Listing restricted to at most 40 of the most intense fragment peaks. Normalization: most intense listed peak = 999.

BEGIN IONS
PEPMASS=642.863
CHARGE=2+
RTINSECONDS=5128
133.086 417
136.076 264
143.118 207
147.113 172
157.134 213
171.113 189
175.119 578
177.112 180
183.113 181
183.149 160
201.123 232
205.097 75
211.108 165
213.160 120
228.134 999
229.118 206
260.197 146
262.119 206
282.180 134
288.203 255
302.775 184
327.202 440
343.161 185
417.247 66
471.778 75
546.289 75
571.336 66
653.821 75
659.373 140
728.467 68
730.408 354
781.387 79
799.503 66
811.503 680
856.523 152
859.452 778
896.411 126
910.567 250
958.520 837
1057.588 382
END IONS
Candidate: LNVVEAIEEIR 0.99
Mods: none | Elemental formula: C56H97N15O19 | Calculated monoisotopic mass: 1283.7085 Da | Cleavages seen: 9 of 10 | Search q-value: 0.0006 | Residues whose order the peaks leave open: L1-N2
Ions assigned: y1 = 175.119, y2 = 288.203, y3 = 417.247, y4 = 546.289, y5 = 659.373, y6 = 730.408, y7 = 859.452, y8 = 958.520, y9 = 1057.588, b2 = 228.134, b3 = 327.202, b2-NH3 = 211.108, int VE-CO = 201.123, int VE = 229.118

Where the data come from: The protease here was trypsin. Acquisition was done on Q Exactive.